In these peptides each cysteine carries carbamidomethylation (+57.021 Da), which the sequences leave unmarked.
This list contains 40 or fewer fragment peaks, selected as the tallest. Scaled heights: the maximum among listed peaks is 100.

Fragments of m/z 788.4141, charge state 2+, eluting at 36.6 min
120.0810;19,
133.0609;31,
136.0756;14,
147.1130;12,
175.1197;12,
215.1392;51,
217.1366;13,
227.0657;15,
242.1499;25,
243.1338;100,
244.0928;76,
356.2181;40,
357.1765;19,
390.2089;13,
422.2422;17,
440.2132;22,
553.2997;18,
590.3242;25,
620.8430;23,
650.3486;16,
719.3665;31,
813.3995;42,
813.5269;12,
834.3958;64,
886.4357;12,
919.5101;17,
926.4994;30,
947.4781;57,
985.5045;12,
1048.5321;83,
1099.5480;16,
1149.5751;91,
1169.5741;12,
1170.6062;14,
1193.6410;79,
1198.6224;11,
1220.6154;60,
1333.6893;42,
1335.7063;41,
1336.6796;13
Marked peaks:
175.1197  y1
215.1392  a2
243.1338  b2
356.2181  b3
390.2089  y3
590.3242  y5
719.3665  y6
834.3958  y7
947.4781  y8
1048.5321  y9
1149.5751  y10
1220.6154  y11
1333.6893  y12
Best candidate: IELATTLDESLTNR, 99%
Chemical formula: C66H114N18O26; Monoisotopic mass: 1574.8152 Da; Bonds covered: 10 of 13; From protein: N-alpha-acetyltransferase 15, NatA auxiliary subunit (NAA15, Q9BXJ9); Residues: 784-797; Organism: Homo sapiens; Precursor neutral mass: 1574.814 Da; Order taken from the database: I1-E2, S10-L11, T12-N13

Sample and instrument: The origin of the sample is Homo sapiens. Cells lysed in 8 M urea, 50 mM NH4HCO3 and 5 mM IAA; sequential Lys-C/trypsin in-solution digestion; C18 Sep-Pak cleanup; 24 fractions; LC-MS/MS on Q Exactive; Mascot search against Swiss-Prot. The technique used to fragment the peptides was HCD.